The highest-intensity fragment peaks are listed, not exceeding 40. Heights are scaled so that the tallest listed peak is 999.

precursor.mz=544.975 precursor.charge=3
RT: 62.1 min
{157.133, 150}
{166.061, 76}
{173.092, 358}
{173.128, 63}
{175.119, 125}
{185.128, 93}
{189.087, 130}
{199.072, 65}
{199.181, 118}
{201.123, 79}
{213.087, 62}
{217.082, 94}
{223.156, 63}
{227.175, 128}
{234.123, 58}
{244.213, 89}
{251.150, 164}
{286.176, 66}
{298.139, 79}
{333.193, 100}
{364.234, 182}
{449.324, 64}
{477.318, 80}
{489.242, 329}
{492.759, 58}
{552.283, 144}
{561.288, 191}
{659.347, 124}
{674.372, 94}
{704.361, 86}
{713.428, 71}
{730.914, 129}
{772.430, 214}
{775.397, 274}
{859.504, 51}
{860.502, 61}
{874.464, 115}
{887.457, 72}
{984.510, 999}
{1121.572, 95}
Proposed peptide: TAIIIHPDLGIGGAER (prob. 99%)
Chemical formula: C72H121N21O22; Monoisotopic mass: 1631.8995 Da; Residues whose order the peaks leave open: T1-A2, G10-I11, G12-E15
Fragment matches: 157.13: AI-CO internal, 173.09: b2, 175.12: y1, 185.13: AI internal, 199.18: II-CO internal, 213.09: PD internal, 223.16: IH-CO internal, 227.18: II internal, 251.15: IH internal, 286.18: b3, 364.23: IIH internal, 477.32: IIIH internal, 489.24: y5, 492.76: y10^2+, 552.28: y11-H2O^2+, 561.29: y11^2+, 659.35: y7, 674.37: y13^2+, 730.91: y14^2+, 772.43: y8, 887.46: y9, 984.51: y10, 1121.57: y11

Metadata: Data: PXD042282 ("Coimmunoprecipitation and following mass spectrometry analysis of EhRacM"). The sample analysed here came from Entamoeba histolytica HM-1:IMSS. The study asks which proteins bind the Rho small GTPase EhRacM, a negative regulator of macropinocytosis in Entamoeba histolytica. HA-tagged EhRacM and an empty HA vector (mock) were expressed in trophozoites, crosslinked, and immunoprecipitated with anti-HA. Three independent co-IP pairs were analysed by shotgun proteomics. Sample details: strain: HM-1:IMSS; material: trophozoites; genotype: HA-EhRacM overexpression; treatment: DSP crosslinking; medium: BIS medium; extract: anti-HA co-immunoprecipitation eluate. enzyme=trypsin. Instrument: Orbitrap Fusion Lumos.